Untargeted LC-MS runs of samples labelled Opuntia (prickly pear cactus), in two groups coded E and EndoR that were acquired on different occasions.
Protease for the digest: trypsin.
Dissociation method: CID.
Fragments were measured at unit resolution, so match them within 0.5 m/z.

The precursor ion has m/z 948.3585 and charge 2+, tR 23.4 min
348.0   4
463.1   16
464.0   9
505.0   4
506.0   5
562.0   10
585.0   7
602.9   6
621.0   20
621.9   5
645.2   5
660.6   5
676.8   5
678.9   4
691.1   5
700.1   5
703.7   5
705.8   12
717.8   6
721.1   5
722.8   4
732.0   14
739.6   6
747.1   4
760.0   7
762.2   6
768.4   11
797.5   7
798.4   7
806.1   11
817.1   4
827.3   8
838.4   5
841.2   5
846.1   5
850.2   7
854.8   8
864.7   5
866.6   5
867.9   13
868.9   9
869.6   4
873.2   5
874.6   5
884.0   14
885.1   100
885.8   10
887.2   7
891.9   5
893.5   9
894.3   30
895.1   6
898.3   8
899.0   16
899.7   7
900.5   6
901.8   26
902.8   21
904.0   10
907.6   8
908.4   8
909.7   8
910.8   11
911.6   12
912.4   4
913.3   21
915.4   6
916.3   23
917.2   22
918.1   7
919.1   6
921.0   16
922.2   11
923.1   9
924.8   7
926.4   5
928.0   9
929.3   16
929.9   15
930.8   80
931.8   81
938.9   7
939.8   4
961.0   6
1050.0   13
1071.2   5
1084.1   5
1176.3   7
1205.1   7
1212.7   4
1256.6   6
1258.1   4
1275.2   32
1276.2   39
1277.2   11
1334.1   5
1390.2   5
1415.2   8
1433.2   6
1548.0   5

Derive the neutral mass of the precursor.
From (m/z − 1.00728) × 2 we get 1894.702 Da.

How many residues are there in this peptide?
Length: 17 residues.

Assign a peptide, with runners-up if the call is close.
{"ADDGM(+15.99)DPQDEDEVDNSK": "99%"}

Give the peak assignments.
348.0,y3
463.1,y4
562.0,y5
691.1,y6
806.1,y7
1050.0,y9
1275.2,y11
1390.2,y12
506.0,b5
621.0,b6
846.1,b8
961.0,b9
1205.1,b11
1334.1,b12
1433.2,b13
602.9,b6-H2O
700.1,b7-H2O
1415.2,b13-H2O
621.9,b6 isotope

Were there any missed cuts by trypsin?
No missed cleavages.

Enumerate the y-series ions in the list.
y3, y4, y5, y6, y7, y9, y11 and y12.

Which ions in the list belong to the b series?
b5, b6, b8, b9, b11, b12 and b13.